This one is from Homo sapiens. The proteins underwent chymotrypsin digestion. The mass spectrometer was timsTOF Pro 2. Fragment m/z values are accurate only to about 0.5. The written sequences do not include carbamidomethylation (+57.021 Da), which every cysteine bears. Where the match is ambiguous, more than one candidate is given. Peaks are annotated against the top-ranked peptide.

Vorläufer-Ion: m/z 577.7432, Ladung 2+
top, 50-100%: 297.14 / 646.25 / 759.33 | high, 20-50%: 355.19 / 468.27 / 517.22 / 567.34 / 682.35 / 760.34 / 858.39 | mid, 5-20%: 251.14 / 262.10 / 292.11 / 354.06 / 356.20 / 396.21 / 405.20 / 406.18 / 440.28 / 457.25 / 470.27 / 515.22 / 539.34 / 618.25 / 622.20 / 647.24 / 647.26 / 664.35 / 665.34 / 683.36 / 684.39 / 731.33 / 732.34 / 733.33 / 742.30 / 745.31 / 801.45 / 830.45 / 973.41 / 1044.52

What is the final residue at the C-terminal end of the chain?
Y = tyrosine.

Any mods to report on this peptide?
No, there is none to report.

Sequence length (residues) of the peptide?
The peptide has 9 residues.

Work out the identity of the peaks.
292.11 = b2 | 297.14 = y2 | 396.21 = y3 | 517.22 = b4 | 618.25 = a5 | 646.25 = b5 | 647.24 = b5 isotope | 731.33 = a6 | 742.30 = b6-17 | 759.33 = b6 | 760.34 = b6 isotope | 830.45 = a7 | 858.39 = b7 | 973.41 = b8

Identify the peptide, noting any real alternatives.
MCPQEIVDY
Posterior probability: 99%
Alternative assignments: none

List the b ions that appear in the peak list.
b2, b4, b5, b6, b7 and b8.

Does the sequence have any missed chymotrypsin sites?
Count: 0.